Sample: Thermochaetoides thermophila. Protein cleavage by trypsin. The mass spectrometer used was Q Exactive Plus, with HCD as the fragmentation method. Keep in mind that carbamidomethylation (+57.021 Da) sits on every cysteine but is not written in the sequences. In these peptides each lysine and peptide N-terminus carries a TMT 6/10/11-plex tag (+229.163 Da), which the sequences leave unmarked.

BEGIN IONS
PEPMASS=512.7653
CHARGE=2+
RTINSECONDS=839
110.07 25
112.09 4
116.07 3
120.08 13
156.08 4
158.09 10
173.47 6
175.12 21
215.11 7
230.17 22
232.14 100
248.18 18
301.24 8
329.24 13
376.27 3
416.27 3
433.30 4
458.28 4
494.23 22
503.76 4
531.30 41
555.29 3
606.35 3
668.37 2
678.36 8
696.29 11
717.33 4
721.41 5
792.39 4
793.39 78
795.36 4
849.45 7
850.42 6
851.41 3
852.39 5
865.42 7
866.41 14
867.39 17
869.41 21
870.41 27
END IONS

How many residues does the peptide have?
7 residues.

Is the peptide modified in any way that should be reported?
Yep: deamidation on N5.

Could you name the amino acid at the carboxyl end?
R, arginine.

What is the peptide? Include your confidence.
VSDFN[Deamidated]GR
How sure: 99%
Lower-ranked matches: n/a

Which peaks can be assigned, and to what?
immonium R-NH3 at 112.09 | immonium F at 120.08 | y1-NH3 at 158.09 | y1 at 175.12 | y2-NH3 at 215.11 | cleaved tag at 230.17 | y2 at 232.14 | a1 at 301.24 | b1 at 329.24 | b2 at 416.27 | y4 at 494.23 | parent-H2O(2+) at 503.76 | b3 at 531.30 | b4 at 678.36 | y6 at 696.29 | b5 at 793.39 | b6 at 850.42

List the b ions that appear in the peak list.
b1, b2, b3, b4, b5 and b6.